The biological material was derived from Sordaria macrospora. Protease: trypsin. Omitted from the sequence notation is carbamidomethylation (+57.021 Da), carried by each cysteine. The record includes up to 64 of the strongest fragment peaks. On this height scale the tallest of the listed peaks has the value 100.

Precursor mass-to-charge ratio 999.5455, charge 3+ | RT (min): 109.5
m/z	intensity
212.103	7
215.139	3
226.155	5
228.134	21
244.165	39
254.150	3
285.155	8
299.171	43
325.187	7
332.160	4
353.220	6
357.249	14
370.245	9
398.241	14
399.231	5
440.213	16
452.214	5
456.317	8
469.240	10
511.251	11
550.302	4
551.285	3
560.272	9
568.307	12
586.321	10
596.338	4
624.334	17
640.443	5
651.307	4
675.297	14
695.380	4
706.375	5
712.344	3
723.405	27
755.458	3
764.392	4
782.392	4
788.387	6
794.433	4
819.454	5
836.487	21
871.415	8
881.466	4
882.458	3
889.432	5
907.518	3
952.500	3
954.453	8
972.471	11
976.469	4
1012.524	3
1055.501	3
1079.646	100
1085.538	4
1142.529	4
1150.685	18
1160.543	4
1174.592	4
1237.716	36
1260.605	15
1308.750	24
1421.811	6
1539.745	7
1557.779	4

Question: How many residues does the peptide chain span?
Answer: A total of 29 residues.

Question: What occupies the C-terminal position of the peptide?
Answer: The residue is lysine (K).

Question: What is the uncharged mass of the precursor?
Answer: Mass (neutral) 2995.615 Da, computed as (m/z − 1.00728) × 3.

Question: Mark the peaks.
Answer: 244.165 y2; 357.249 y3; 456.317 y4; 640.443 y6; 755.458 y7; 1079.646 y10; 1150.685 y11; 1237.716 y12; 1308.750 y13; 228.134 b2; 299.171 b3; 398.241 b4; 586.321 b6; 1260.605 b12; 226.155 y2-H2O; 568.307 b6-H2O; 1557.779 b15-H2O; 370.245 a4; 212.103 internal-PN; 215.139 internal-LT; 285.155 internal-NAV; 325.187 internal-PNL; 332.160 internal-PYA; 440.213 internal-PNLD; 511.251 internal-PNLDA; 560.272 internal-PYALD; 624.334 internal-PNLDAI; 675.297 internal-PYALDD

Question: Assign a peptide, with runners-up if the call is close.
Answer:
#1 INAVSTPYALDDLTTLASAPNLDAIVIPK, high, 99%

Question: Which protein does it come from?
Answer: HpcH/HpaI aldolase/citrate lyase domain-containing protein (SMACR_04284, A0A8S9A2R5), residues 74 to 102.

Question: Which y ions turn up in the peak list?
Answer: y2, y3, y4, y6, y7, y10, y11, y12 and y13.